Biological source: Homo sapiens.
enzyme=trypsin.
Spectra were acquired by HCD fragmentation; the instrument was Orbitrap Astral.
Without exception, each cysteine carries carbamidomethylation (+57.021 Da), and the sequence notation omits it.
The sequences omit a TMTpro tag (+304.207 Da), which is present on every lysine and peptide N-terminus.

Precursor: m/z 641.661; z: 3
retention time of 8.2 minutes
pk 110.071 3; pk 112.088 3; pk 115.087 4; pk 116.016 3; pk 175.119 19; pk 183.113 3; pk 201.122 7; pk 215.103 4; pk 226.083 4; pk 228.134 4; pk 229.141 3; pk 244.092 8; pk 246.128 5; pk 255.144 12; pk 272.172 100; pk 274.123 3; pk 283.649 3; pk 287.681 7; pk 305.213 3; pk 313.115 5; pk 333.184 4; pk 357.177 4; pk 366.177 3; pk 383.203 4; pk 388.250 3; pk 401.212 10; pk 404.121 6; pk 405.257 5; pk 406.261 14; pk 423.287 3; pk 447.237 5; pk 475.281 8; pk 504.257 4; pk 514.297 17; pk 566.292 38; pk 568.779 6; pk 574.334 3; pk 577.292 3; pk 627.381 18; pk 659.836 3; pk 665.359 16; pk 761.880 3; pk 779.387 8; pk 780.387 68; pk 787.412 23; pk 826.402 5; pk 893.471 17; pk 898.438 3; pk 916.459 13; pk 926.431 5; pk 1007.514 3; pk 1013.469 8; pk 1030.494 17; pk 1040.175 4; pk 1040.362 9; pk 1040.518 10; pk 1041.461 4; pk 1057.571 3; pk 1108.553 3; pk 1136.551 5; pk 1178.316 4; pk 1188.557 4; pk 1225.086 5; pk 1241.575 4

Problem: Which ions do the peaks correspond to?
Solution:
272.172: y2
780.387: b4
566.292: b2
787.412: y6
175.119: y1
627.381: y5
514.297: y4
1030.494: y8
893.471: b5
665.359: b3
406.261: b1
916.459: y7
255.144: y2-NH3
401.212: y3
1013.469: y8-NH3
244.092: NE internal
404.121: NEC internal
246.128: CL-CO internal
1136.551: b7
215.103: VD internal
357.177: INE internal
1241.575: y10-NH3
228.134: IN internal
226.083: NE-H2O internal
383.203: y3-H2O
898.438: y7-H2O
274.123: CL internal
1007.514: b6
112.088: immonium R-NH3
305.213: cleaved tag

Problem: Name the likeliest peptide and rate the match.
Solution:
#1 TCVDINECLLEPR, secure, 99%

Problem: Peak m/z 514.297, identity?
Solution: The peak at m/z 514.297 is the ion y4, which here means the last 4 residues (LEPR), charge 1+.

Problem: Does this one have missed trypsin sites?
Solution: No, none.

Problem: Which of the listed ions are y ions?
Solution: y1, y2, y3, y4, y5, y6, y7 and y8.